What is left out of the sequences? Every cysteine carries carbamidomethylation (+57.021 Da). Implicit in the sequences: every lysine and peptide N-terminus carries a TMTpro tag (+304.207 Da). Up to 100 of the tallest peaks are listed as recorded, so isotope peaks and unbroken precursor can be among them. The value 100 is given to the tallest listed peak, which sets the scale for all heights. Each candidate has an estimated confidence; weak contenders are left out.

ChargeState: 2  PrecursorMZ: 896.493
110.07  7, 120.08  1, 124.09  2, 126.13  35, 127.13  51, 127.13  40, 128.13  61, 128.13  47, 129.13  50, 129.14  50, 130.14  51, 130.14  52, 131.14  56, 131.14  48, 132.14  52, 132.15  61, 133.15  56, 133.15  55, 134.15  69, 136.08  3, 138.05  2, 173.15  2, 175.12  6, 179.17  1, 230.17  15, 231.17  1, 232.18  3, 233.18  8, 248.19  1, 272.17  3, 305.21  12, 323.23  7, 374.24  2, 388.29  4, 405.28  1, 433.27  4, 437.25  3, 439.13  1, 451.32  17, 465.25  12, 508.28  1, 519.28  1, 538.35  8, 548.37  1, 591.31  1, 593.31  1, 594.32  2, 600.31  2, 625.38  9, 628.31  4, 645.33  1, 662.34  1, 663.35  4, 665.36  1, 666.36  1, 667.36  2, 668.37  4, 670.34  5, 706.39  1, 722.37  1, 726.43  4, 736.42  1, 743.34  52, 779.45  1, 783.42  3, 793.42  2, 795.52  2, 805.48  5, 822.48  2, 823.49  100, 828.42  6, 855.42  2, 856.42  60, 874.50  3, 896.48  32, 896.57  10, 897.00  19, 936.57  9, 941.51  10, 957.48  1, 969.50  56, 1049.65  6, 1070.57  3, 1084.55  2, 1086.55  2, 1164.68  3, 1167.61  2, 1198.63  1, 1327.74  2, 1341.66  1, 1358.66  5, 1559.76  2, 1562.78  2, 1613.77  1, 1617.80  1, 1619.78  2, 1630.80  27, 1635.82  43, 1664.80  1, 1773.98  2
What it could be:
  CYDLIPTSSK (99%)
Elemental formula: C67[13C]14H132N14[15N]4O24S | Calculated monoisotopic mass: 1790.9734 Da | Share of listed intensity explained: 82% | Bond coverage: 9 of 9 | Protein: 5'-AMP-activated protein kinase subunit gamma-1 (PRKAG1, A0A9F5IP72) | Location: 37-46 | Observed mass: 1790.971 Da
Matched peaks: tag reporter 126.13, tag reporter 127.13, tag reporter 127.13, tag reporter 128.13, tag reporter 128.13, tag reporter 129.13, tag reporter 129.14, tag reporter 130.14, tag reporter 130.14, tag reporter 131.14, tag reporter 131.14, tag reporter 132.14, tag reporter 132.15, tag reporter 133.15, tag reporter 133.15, tag reporter 134.15, immonium Y 136.08, tag ion 305.21, a1 437.25, y1 451.32, b1 465.25, y2 538.35, a2 600.31, y3 625.38, b2 628.31, y4 726.43, b3 743.34, y5-H2O 805.48, y5 823.49, a4 828.42, b4 856.42, y6 936.57, a5 941.51, b5 969.50, y7 1049.65, y8 1164.68, b7 1167.61, y9 1327.74, b9 1341.66

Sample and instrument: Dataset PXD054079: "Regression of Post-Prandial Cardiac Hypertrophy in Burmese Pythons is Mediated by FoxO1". The biological material was derived from Python bivittatus. Sample details: material: heart ventricle tissue; mixed: pooled feeding timepoints (TMT multiplex). Proteins were cut into peptides with trypsin. These spectra were measured on Q Exactive HF-X. Processing: isotope clusters collapsed and converted to charge 1; other peaks left as measured.